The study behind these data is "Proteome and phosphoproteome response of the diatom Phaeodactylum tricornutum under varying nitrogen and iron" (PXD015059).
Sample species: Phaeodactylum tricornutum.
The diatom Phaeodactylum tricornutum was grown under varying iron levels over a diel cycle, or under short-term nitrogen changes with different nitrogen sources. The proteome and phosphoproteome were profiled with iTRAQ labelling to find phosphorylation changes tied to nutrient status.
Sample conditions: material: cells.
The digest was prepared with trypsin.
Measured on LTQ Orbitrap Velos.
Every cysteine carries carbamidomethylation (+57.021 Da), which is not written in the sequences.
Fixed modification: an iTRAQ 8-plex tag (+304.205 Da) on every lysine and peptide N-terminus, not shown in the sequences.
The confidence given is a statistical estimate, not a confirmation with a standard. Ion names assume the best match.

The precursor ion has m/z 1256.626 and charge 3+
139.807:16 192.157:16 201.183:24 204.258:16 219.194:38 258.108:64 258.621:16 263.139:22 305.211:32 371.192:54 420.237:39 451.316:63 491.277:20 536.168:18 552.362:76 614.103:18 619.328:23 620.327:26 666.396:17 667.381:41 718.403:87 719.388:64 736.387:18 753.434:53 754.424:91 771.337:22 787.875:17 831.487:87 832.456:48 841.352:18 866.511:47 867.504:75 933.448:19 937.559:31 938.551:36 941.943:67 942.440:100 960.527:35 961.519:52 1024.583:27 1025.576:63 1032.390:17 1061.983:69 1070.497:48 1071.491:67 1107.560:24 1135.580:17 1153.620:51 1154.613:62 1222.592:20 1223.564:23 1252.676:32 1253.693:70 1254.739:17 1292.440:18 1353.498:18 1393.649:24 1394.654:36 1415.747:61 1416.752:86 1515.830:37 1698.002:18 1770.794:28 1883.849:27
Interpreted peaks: y1 +K = 451.316, y2 +T = 552.362, y3 +N[Deamidated] = 667.381, y4 +S = 754.424, y5 +L = 867.504, y6 +A = 938.551, y7 +S = 1025.576, y8 +E = 1154.613, y9 +V = 1253.693, y10 +Y = 1416.752, y11 +V = 1515.830, b1 +D = 420.237, b2 +A = 491.277, b3 +Q = 619.328, b4 +V = 718.403, b5 +L = 831.487, b6 +E = 960.527, b7 +M[Oxidation] = 1107.560, b8 +D = 1222.592, b10 +GN = 1393.649, internal-QE = 258.108, internal-VY = 263.139, internal-IQE = 371.192, cleaved tag = 305.211, b10 13C = 1394.654
Candidate: DAQVLEM[Oxidation]DGNFDNIQELVYVESALSN[Deamidated]TK
ID confidence: 0.95
Close rivals: none found
Modifications: oxidation on M7 and deamidation on N26
Share of listed intensity explained: 49%
Cleavages seen: 20 of 27
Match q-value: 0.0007
Protein's organism: Phaeodactylum tricornutum
Order taken from the database: G9-N10, F11-L17